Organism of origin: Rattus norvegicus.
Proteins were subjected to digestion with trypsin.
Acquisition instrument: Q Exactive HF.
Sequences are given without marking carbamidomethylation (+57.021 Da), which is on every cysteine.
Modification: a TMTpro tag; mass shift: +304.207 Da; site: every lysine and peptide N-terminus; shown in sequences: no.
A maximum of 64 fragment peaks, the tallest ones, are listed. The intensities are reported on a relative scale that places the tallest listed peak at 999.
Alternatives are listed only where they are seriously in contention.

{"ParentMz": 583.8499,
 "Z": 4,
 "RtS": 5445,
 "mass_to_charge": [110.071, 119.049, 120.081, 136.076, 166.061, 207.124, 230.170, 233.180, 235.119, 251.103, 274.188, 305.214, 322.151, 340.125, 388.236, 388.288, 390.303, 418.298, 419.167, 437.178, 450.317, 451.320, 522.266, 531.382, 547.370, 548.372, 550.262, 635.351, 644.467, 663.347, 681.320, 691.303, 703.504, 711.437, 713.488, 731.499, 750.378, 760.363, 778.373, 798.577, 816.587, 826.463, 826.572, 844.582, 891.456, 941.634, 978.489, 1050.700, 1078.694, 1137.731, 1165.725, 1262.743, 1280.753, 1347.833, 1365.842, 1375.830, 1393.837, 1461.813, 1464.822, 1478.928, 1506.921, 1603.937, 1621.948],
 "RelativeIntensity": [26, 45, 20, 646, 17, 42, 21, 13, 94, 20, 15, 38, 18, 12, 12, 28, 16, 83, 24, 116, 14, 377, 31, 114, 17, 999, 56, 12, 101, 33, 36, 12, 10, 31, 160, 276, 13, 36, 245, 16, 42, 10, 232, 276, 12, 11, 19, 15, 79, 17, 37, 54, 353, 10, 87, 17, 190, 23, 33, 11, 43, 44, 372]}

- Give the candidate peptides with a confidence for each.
  LLLSIPHSDLLDYPK
ID confidence: high

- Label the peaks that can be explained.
  451.320 -> y1; 548.372 -> y2; 711.437 -> y3; 826.463 -> y4; 418.298 -> b1; 531.382 -> b2; 644.467 -> b3; 731.499 -> b4; 844.582 -> b5; 941.634 -> b6; 1078.694 -> b7; 1165.725 -> b8; 1280.753 -> b9; 1393.837 -> b10; 1506.921 -> b11; 1621.948 -> b12; 713.488 -> b4-H2O; 826.572 -> b5-H2O; 1262.743 -> b9-H2O; 1375.830 -> b10-H2O; 1603.937 -> b12-H2O; 390.303 -> a1; 703.504 -> a4; 816.587 -> a5; 1050.700 -> a7; 1137.731 -> a8; 1365.842 -> a10; 1478.928 -> a11; 207.124 -> internal PH-CO; 235.119 -> internal PH; 322.151 -> internal PHS; 340.125 -> internal HSD; 437.178 -> internal PHSD; 550.262 -> internal PHSDL; 663.347 -> internal PHSDLL; 110.071 -> imm H; 136.076 -> imm Y; 305.214 -> intact tag

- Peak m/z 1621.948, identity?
  m/z 1621.948 represents b12, namely the first 12 residues (LLLSIPHSDLLD), charge 1+.

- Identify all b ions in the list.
  b1, b2, b3, b4, b5, b6, b7, b8, b9, b10, b11 and b12.

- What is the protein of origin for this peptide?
  Exportin 7 (Xpo7, F1LQM9), residues 872 to 886.